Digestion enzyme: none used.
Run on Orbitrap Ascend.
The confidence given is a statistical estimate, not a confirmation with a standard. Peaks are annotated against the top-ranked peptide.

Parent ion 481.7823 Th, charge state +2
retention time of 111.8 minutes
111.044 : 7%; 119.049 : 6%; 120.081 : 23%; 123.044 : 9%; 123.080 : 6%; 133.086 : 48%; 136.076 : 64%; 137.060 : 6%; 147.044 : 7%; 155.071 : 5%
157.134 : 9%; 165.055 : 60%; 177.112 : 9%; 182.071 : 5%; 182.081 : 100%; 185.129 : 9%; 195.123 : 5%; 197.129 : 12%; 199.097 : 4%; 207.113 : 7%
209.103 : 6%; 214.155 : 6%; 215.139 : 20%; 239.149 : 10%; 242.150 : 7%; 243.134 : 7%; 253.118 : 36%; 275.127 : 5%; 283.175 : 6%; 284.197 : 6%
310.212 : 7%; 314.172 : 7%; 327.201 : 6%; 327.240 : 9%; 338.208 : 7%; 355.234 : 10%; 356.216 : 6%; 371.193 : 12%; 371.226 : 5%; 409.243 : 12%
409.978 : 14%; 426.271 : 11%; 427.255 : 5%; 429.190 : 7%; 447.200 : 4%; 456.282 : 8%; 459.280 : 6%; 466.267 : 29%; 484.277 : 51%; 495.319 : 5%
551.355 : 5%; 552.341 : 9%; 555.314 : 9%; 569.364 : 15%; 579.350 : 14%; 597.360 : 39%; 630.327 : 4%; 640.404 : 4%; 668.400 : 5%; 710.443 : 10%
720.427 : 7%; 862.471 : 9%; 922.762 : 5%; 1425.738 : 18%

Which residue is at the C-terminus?
Tyrosine, written Y.

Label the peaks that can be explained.
182.081,y1
253.118,y2
720.427,y7
243.134,b2
356.216,b3
427.255,b4
484.277,b5
597.360,b6
710.443,b7
338.208,b3-18
409.243,b4-18
466.267,b5-18
579.350,b6-18
215.139,a2
456.282,a5
569.364,a6
157.134,int(IA-28)
185.129,int(IA)
242.150,int(IAG)
284.197,int(GIL)
355.234,int(IIAG)
136.076,imm(Y)

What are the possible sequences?
EIIAGILAY
Confidence: 99%

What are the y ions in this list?
y1, y2 and y7.

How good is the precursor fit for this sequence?
Theoretical m/z 481.7815; mass error +1.7 ppm.

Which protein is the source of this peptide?
CD151 antigen (CD151, P48509), residues 104 to 112.

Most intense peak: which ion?
The signal at m/z 182.081 corresponds to y1, namely the last residue (Y), charge 1+.